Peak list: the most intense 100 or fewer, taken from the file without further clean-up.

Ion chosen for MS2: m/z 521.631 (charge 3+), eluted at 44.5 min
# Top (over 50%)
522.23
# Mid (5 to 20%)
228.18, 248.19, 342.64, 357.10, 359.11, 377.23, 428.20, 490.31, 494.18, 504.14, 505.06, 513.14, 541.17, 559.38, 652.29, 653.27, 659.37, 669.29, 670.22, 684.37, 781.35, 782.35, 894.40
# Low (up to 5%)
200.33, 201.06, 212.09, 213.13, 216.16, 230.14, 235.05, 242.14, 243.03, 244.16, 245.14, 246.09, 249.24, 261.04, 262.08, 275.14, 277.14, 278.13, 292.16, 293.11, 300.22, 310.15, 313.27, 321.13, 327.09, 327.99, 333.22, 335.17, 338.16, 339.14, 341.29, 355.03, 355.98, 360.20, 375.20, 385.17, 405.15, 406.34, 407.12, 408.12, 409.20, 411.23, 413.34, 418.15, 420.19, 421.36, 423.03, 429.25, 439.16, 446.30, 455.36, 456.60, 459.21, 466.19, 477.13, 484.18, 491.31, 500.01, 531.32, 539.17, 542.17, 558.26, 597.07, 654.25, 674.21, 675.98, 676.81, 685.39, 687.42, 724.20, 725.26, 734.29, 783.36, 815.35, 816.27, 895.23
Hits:
1. KLDALQLGAYIETK, probability 99%
Elemental formula: C71H119N17O22; Intensity explained: 23%; Bonds covered: 11 of 13; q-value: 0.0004; Species: Bacillus subtilis; Stretches of unproven order: K1-L2, T13-K14
Ions assigned: 781.35 -> y7 | 428.20 -> b4 | 669.29 -> b6 | 541.17 -> b5 | 357.10 -> b3 | 653.27 -> y5 | 490.31 -> y4 | 248.19 -> y2 | 377.23 -> y3 | 894.40 -> y8 | 242.14 -> b2 | 542.17 -> b5 M+1 | 724.20 -> y6 | 654.25 -> y5 M+1 | 491.31 -> y4 M+1 | 895.23 -> y8 M+1 | 429.25 -> b4 M+1 | 420.19 -> b8++ | 335.17 -> b6++

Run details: Organism of origin: Bacillus subtilis subsp. subtilis NCIB 3610 = ATCC 6051 = DSM 10. Recorded for this sample: strain: NCIB 3610; material: pellicle biofilm cells; time: 32 h. Enzyme used for proteolysis: trypsin. Fragmentation was carried out by HCD. Fragment m/z values are accurate only to about 0.5.